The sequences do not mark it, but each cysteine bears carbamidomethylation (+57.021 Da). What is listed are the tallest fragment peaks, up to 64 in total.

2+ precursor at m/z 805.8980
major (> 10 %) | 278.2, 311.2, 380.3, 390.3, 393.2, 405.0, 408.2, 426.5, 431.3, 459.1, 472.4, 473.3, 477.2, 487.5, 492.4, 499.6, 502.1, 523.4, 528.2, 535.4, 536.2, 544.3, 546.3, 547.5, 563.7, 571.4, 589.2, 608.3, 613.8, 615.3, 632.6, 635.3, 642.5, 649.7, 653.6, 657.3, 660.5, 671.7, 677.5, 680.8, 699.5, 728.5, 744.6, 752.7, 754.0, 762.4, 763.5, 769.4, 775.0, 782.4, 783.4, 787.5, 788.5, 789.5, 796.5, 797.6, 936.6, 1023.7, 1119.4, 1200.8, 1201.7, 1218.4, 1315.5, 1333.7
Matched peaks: {"278.2": "y(2)+ +PR[Label:13C(6)]", "393.2": "y(3)+ +D", "492.4": "y(4)+ +V", "936.6": "y(9)+", "1023.7": "y(10)+ +S", "699.5": "y(14)++", "1119.4": "b(12)+", "1333.7": "b(14)+ +VD", "472.4": "b(5)-NH3+", "657.3": "b(7)-H2O+", "762.4": "y(7)+ or b(8)+"}
Candidates:
- VNMSGVSSSNGVVDPR[Label:13C(6)] (probable)
Molecular formula: C58[13C]6H109N21O25S; Error: -0.7 ppm; Explained intensity: 21%; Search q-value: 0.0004; Neutral mass: 1609.781 Da

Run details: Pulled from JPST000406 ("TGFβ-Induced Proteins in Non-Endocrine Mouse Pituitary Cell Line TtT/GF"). The sample analysed here came from Mus musculus. The digesting enzyme was trypsin. Instrument used: LTQ Orbitrap. Fragment tolerance: 0.5 m/z.